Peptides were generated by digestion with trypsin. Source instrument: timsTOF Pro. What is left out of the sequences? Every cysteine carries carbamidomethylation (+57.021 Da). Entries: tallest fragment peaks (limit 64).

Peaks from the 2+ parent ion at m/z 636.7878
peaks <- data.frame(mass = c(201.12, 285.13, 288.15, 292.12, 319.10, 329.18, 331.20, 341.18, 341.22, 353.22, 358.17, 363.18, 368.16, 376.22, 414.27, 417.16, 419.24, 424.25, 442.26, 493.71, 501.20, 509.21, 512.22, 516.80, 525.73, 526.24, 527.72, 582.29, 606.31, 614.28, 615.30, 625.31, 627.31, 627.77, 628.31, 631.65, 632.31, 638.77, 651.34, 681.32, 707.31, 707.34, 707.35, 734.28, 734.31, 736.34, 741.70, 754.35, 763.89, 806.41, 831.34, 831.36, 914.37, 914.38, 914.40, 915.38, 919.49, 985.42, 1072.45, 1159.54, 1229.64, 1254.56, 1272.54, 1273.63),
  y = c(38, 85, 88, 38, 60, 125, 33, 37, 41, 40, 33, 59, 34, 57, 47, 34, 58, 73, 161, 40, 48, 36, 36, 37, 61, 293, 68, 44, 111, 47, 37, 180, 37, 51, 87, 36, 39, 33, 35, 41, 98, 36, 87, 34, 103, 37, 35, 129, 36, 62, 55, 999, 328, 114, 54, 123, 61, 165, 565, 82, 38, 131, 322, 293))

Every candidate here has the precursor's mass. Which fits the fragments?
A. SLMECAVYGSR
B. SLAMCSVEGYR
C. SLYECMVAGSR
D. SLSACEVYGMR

It's D: SLSACEVYGMR. Count the b and y ions that match: 2 for A, 2 for B, 2 for C and 9 for D.

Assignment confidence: near certain, 99%
Identified fragments: {"y3": 363.18, "y4": 526.24, "y5": 625.31, "y6": 754.35, "y7": 914.38, "y8": 985.42, "y9": 1072.45, "b2": 201.12, "b3": 288.15, "y4-NH3": 509.21, "y6-H2O": 736.34, "y9-H2O++": 527.72, "b4-H2O": 341.18, "internal-SAC": 319.10, "y7 isotope": 915.38}
Probably mixed in: IGASLPPSMEDR, charge 2, m/z 636.81; its peaks: b4 329.18, b5 442.26, y6 734.31, y7 831.36, y11 1159.54